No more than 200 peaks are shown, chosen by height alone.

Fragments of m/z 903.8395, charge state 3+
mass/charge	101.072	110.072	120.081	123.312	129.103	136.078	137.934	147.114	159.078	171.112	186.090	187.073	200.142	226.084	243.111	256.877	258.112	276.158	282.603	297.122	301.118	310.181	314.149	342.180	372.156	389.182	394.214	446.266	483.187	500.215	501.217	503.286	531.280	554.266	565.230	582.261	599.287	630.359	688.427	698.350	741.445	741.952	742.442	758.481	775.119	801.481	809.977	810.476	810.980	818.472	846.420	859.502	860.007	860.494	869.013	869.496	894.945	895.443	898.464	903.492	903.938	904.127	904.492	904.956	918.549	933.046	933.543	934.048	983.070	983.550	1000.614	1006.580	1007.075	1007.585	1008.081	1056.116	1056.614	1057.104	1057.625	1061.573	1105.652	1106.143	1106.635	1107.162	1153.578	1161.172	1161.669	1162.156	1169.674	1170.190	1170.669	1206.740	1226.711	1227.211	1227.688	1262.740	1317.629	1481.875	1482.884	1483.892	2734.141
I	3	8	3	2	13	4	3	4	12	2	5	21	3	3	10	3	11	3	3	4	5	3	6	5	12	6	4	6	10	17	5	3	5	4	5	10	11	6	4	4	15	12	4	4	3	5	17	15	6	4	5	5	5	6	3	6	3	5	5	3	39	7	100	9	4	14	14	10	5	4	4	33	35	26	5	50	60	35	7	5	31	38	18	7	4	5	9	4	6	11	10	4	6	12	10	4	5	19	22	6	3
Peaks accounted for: 101.07 Q immonium | 110.07 H immonium | 120.08 F immonium | 129.10 y1-H2O | 147.11 y1 | 159.08 a2 | 186.09 int AN | 187.07 b2 | 200.14 int AK | 243.11 int NQ | 258.11 b3 | 276.16 y2 | 314.15 int ANQ | 342.18 int NQV | 372.16 b4 | 394.21 int VFF | 446.27 y4 | 483.19 b5-NH3 | 500.22 b5 | 501.22 b5 M+1 | 531.28 int FFVH | 582.26 b6-NH3 | 599.29 b6 | 698.35 b7 | 741.45 y14²⁺ | 741.95 y14²⁺ M+1 | 758.48 y7 | 809.98 y15²⁺ | 810.48 y15²⁺ M+1 | 810.98 y15²⁺ M+2 | 859.50 y16²⁺ | 860.01 y16²⁺ M+1 | 933.05 y17²⁺ | 933.54 y17²⁺ M+1 | 934.05 y17²⁺ M+2 | 1000.61 y9 | 1006.58 y18²⁺ | 1007.08 y18²⁺ M+1 | 1007.59 y18²⁺ M+2 | 1008.08 y18²⁺ M+3 | 1056.12 y19²⁺ | 1056.61 y19²⁺ M+1 | 1105.65 y20²⁺ | 1161.17 y21-NH3²⁺ | 1161.67 y21-NH3²⁺ M+1 | 1169.67 y21²⁺ | 1226.71 y22²⁺ | 1227.21 y22²⁺ M+1 | 1481.88 y14 | 1482.88 y14 M+1 | 1483.89 y14 M+2
Rank 1: DAANQVVFFVHPAANKIEIAKAVEK, 99%
Calculated monoisotopic mass: 2708.4650 Da | Precursor error: +11.7 ppm | Intensity explained: 59% | Protein match: Large ribosomal subunit protein uL23 (rplW, A0A4P6HMM8) | Protein positions: 21-45 | Order not shown by the fragments: D1-A2, P12-K16, I17-E18, I19-K21, A22-V23

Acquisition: Experimental condition: material: cells; genotype: wild type; treatment: electron donor: ethanol; dose: 20 mM; medium: sulfate basal medium with cobalt and vitamin B12; time: mid-exponential phase. The proteins were cleaved with trypsin. Acquired on Orbitrap Exploris 480 with HCD.